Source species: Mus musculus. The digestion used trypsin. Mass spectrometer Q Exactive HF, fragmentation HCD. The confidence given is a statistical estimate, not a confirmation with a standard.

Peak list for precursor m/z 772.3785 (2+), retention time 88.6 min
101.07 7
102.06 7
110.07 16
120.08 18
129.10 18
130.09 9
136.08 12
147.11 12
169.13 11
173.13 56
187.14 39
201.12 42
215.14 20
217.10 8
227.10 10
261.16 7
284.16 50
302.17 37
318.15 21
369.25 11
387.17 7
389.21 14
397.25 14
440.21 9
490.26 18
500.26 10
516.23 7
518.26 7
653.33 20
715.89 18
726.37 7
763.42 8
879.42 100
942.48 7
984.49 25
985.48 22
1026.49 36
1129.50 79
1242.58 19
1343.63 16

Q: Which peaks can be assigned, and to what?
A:
102.06,Imm-E
120.08,Imm-F
129.10,y1-H2O
130.09,y1-NH3
136.08,Imm-Y
147.11,y1
173.13,a2
187.14,int(LT-CO)
201.12,b2
215.14,int(LT)
217.10,int(IC)
227.10,int(PE)
261.16,y2
284.16,b3-H2O
302.17,b3
318.15,int(TIC)
389.21,y4
397.25,b4-H2O
440.21,y8²⁺
490.26,y5
500.26,b5-H2O
518.26,b5
653.33,y6
879.42,y8
1026.49,y9
1129.50,y10
1242.58,y11
1343.63,y12

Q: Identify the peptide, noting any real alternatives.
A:
1) SLTICFPEYTGANK, 0.99

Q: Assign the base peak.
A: m/z 879.42 is due to y8, that is, the last 8 residues (PEYTGANK), charge 1+.

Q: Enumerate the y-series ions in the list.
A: y1, y2, y4, y5, y6, y8, y9, y10, y11 and y12.